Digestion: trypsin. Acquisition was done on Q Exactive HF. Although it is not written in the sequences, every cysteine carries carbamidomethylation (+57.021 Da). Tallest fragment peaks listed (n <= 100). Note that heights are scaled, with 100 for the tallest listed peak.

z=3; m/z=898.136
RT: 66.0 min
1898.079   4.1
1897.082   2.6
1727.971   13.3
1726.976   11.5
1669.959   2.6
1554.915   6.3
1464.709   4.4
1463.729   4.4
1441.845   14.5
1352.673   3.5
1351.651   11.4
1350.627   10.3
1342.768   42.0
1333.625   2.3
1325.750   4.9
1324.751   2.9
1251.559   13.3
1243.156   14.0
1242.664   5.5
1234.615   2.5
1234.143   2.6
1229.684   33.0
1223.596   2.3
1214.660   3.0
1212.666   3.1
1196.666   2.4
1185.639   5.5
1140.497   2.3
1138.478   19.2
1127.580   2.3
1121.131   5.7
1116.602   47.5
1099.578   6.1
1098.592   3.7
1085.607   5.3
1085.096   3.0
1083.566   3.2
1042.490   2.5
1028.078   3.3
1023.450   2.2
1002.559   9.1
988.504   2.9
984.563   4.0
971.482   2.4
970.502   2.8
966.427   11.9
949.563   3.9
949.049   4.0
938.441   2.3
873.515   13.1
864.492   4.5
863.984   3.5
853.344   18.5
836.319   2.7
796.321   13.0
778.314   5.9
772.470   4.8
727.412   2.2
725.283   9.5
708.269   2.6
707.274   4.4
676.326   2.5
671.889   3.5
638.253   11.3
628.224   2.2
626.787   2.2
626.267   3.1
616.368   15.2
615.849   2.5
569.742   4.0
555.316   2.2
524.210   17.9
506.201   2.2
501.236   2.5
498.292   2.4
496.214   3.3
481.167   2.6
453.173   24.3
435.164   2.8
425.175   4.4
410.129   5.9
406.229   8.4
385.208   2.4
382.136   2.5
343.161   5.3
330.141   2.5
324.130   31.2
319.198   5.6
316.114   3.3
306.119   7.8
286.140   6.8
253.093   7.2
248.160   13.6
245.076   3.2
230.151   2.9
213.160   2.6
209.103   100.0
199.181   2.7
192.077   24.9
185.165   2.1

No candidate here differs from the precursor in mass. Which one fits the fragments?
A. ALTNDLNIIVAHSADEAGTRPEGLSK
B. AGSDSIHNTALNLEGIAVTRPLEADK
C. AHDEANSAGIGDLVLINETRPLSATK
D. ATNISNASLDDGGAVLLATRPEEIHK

Select C (AHDEANSAGIGDLVLINETRPLSATK). Series b and y, matched ions: 0 for A, 0 for B, 35 for C and 0 for D.

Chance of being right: 0.99
Interpreted peaks: 185.165 -> LV-CO internal; 209.103 -> b2; 213.160 -> LV internal; 230.151 -> y2-H2O; 245.076 -> DE internal; 248.160 -> y2; 253.093 -> HD internal; 286.140 -> IGD internal; 306.119 -> b3-H2O; 316.114 -> DEA internal; 319.198 -> y3; 324.130 -> b3; 330.141 -> NSAG internal; 343.161 -> GIGD internal; 382.136 -> HDE internal; 385.208 -> GDLV internal; 406.229 -> y4; 425.175 -> a4; 435.164 -> b4-H2O; 453.173 -> b4; 496.214 -> a5; 506.201 -> b5-H2O; 524.210 -> b5; 569.742 -> b12^2+; 616.368 -> y6; 638.253 -> b6; 671.889 -> y12^2+; 707.274 -> b7-H2O; 725.283 -> b7; 772.470 -> y7; 778.314 -> b8-H2O; 796.321 -> b8; 836.319 -> b9-NH3; 853.344 -> b9; 863.984 -> y16^2+; 864.492 -> y16^2+ isotope; 873.515 -> y8; 949.049 -> y18^2+; 966.427 -> b10; 984.563 -> y19^2+; 1002.559 -> y9; 1023.450 -> b11; 1028.078 -> y20^2+; 1085.096 -> y21^2+; 1085.607 -> y21^2+ isotope; 1098.592 -> y10-H2O; 1099.578 -> y10-NH3; 1116.602 -> y10; 1138.478 -> b12; 1212.666 -> y11-NH3; 1229.684 -> y11; 1234.143 -> y24-NH3^2+; 1251.559 -> b13; 1324.751 -> y12-H2O; 1325.750 -> y12-NH3; 1342.768 -> y12; 1350.627 -> b14; 1441.845 -> y13; 1554.915 -> y14; 1669.959 -> y15; 1726.976 -> y16; 1727.971 -> y16 isotope; 1897.082 -> y18; 1898.079 -> y18 isotope